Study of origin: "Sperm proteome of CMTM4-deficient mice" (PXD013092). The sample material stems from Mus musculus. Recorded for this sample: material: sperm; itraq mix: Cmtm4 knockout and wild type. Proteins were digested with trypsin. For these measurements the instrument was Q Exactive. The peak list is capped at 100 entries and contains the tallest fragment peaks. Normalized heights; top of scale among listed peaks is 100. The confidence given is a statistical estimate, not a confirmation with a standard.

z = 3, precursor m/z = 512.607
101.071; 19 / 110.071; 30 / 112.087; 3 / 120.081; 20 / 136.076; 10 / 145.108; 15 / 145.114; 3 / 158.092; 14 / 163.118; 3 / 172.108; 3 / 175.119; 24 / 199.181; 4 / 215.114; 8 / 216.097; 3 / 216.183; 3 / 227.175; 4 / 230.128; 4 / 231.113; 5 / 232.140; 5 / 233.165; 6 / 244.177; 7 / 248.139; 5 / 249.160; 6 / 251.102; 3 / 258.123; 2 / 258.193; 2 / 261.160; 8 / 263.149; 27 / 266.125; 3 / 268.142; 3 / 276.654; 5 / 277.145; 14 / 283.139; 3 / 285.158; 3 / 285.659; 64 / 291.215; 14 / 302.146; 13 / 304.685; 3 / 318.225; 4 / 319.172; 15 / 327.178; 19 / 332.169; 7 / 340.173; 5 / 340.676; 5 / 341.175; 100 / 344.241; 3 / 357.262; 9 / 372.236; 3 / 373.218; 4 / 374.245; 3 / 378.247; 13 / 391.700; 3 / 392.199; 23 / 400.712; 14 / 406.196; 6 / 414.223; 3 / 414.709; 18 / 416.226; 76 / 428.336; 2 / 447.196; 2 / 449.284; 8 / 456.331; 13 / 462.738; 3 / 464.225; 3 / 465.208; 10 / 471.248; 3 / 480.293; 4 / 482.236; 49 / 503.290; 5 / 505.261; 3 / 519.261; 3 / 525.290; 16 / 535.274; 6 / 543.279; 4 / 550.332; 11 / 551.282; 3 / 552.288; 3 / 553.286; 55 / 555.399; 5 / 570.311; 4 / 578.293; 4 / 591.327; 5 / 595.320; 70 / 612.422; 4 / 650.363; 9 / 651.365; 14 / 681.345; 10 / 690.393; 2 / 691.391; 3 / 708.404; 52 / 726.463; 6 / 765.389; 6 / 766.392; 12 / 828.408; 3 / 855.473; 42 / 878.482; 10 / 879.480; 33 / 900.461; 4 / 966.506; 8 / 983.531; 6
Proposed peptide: [+144.1021]-VGDHQFLLYSGR
Certainty: near certain
Calculated mass: 1534.8014 Da
Bond coverage: 10 of 11
Protein match: Uncharacterized protein KIAA2013 (Kiaa2013, Q91X21)
Position in protein: 239-250
Organism: Mus musculus
Measured neutral mass: 1534.799 Da
Peak labels: 101.071 is imm Q; 110.071 is imm H; 112.087 is imm R-NH3; 120.081 is imm F; 136.076 is imm Y; 145.108 is whole tag; 158.092 is y1-NH3; 175.119 is y1; 199.181 is internal LL-CO; 215.114 is y2-NH3; 216.183 is a1; 227.175 is internal LL; 232.140 is y2; 233.165 is internal FL-CO; 244.177 is b1; 251.102 is internal YS; 261.160 is internal FL; 266.125 is internal HQ; 268.142 is b4-H2O^2; 277.145 is b4^2; 302.146 is y3-NH3; 319.172 is y3; 332.169 is b5-H2O^2; 341.175 is b5^2; 374.245 is internal FLL; 406.196 is b6-NH3^2; 414.709 is b6^2; 416.226 is b3; 462.738 is b7-NH3^2; 464.225 is y4-H2O; 465.208 is y4-NH3; 471.248 is b7^2; 482.236 is y4; 525.290 is a4; 535.274 is b4-H2O; 552.288 is y9-NH3^2; 553.286 is b4; 578.293 is y5-NH3; 595.320 is y5; 681.345 is b5; 690.393 is y6-H2O; 708.404 is y6; 828.408 is b6; 855.473 is y7; 966.506 is y8-NH3; 983.531 is y8